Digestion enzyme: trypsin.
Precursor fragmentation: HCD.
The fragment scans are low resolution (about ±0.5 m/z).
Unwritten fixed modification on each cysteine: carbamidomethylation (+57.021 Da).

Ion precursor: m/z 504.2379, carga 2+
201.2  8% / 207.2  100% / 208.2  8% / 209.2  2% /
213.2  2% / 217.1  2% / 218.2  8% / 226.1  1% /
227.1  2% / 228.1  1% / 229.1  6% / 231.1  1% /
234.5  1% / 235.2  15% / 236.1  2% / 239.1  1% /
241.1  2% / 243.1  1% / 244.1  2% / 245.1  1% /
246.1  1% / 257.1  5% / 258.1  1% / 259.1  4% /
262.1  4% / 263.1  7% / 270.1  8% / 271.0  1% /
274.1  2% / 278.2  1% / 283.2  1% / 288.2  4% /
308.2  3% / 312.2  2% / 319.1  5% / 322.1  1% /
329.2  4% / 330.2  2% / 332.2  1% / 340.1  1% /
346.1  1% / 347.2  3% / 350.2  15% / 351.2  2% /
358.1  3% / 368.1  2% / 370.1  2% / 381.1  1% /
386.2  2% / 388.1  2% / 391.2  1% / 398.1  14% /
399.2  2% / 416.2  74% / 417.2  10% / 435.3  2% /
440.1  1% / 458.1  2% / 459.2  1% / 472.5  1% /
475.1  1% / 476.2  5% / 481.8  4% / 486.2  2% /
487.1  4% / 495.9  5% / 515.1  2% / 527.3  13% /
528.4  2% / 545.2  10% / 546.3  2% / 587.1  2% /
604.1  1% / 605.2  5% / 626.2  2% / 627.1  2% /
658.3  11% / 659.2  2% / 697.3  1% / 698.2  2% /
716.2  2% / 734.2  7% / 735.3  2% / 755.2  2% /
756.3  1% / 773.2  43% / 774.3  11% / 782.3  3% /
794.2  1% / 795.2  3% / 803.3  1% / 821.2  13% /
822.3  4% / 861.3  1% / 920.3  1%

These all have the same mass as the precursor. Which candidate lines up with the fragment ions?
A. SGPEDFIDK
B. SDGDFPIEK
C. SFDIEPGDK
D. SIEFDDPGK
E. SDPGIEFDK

Choose C, SFDIEPGDK. How many b and y ions match? 5 for A, 4 for B, 11 for C, 7 for D and 4 for E.

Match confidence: high, 99%
Peak assignments: 207.2 a2, 235.2 b2, 262.1 y2, 319.1 y3, 350.2 b3, 351.2 b3 13C, 398.1 y4-H2O, 399.2 y4-H2O 13C, 416.2 y4, 417.2 y4 13C, 527.3 y5-H2O, 528.4 y5-H2O 13C, 545.2 y5, 546.3 y5 13C, 658.3 y6, 659.2 y6 13C, 755.2 y7-H2O, 756.3 y7-H2O 13C, 773.2 y7, 774.3 y7 13C